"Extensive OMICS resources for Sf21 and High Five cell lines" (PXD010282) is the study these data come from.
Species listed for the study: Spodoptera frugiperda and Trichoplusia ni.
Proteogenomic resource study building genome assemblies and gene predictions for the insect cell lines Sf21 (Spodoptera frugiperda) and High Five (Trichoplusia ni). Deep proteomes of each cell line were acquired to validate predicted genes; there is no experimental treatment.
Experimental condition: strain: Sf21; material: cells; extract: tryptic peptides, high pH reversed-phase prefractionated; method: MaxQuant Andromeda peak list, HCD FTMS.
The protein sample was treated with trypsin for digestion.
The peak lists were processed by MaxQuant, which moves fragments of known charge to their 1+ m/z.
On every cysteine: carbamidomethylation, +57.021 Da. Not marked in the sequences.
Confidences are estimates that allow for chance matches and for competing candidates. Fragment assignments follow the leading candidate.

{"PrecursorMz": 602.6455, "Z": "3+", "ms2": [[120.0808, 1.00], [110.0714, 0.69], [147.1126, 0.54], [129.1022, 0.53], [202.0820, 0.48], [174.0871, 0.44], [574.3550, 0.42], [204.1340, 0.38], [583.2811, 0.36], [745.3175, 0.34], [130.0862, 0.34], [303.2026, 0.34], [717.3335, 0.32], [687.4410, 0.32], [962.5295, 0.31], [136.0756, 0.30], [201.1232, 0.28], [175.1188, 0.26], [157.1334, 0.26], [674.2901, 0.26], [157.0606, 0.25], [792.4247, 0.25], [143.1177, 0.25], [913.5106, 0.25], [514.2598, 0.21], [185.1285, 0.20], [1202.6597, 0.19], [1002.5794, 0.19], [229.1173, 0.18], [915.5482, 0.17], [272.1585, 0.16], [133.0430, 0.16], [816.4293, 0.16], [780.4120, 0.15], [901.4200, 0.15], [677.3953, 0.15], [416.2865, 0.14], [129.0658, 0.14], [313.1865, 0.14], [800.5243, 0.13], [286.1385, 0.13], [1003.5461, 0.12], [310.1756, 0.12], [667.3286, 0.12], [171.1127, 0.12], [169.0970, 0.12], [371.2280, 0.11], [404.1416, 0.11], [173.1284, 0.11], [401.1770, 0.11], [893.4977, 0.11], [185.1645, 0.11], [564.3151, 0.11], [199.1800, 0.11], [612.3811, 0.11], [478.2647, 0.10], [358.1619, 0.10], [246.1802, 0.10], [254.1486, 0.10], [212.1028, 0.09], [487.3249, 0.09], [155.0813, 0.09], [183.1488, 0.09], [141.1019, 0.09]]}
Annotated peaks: 147.11: y(1)+; 246.18: y(2)+; 564.32: y(4)+; 677.40: y(5)+; 792.42: y(6)+; 962.53: y(8)+; 401.18: b(3)+; 514.26: b(4)+; 674.29: b(5)+; 901.42: b(8)+; 129.10: y(1)-H2O+; 130.09: y(1)-NH3+; 133.04: Imm-C(cam)
Putative peptide: RDELCAVGLDLW(kyn)QVK [85%]
Modified residues: oxidation to kynurenine on W12
Intensity explained: 22%
Backbone bonds with an ion: 10 of 14
Protein: Calreticulin (LOC118281274, A0A2H1WNA6)
Location: 308-322
Species: Spodoptera frugiperda
Neutral mass: 1804.915 Da
Residues whose order the peaks leave open: R1-E3, A6-V7, W12-Q13